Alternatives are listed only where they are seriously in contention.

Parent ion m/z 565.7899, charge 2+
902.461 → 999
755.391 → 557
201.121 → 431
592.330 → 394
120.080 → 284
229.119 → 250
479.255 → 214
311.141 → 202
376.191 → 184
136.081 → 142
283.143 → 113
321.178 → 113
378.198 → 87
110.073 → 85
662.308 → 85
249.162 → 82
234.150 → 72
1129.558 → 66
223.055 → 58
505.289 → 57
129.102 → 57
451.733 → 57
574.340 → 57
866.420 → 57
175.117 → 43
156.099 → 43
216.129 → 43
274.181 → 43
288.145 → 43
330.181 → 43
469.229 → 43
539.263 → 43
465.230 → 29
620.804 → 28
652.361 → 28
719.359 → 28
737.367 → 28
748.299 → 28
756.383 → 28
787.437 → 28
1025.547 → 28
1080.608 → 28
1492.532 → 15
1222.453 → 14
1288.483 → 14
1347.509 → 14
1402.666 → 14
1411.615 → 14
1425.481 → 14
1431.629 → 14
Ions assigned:
Imm-F	120.08
y1-H2O+	129.10
a2+	201.12
b2+	229.12
internal FY-CO	283.14
internal FY	311.14
y3+	321.18
b3+	376.19
y4+	378.20
y8++	451.73
y5+	479.26
y6+	592.33
y7+	755.39
y8+	902.46
Best candidate: DIFYLTGSSK, 65% / DIFYITGSSK, 35%
Precursor neutral mass: 1129.565 Da

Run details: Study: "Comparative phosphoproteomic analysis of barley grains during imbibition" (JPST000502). Sample conditions: organism: Hordeum vulgare; strain: Golden Promise; material: embryo; extract: phosphopeptide enrichment (HAMMOC, titania). Digest: trypsin. Acquisition was done on TripleTOF 5600.